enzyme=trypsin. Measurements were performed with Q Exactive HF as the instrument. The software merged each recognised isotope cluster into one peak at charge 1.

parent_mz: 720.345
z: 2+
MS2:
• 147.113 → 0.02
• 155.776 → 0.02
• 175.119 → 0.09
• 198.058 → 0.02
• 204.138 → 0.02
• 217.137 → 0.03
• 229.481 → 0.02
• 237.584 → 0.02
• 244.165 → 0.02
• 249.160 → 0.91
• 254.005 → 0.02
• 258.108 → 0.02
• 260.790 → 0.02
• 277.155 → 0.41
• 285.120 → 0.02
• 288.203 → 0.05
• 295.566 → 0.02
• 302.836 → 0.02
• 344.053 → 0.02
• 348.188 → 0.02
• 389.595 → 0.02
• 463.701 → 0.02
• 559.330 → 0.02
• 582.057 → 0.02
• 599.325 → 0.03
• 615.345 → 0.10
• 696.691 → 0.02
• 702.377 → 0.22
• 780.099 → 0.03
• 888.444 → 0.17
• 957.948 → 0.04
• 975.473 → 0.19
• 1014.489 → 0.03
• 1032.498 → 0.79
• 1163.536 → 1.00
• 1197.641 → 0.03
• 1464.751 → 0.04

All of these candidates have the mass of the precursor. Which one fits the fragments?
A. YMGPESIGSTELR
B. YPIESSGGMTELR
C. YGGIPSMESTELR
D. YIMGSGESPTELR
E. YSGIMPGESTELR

D, which is YIMGSGESPTELR. Matched b and y ions stand at 2 for A, 2 for B, 2 for C, 9 for D and 3 for E.

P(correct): 99%
Fragment assignments: 175.119: y1, 249.160: a2, 277.155: b2, 288.203: y2, 615.345: y5, 702.377: y6, 888.444: y8, 975.473: y9, 1014.489: y10-H2O, 1032.498: y10, 1163.536: y11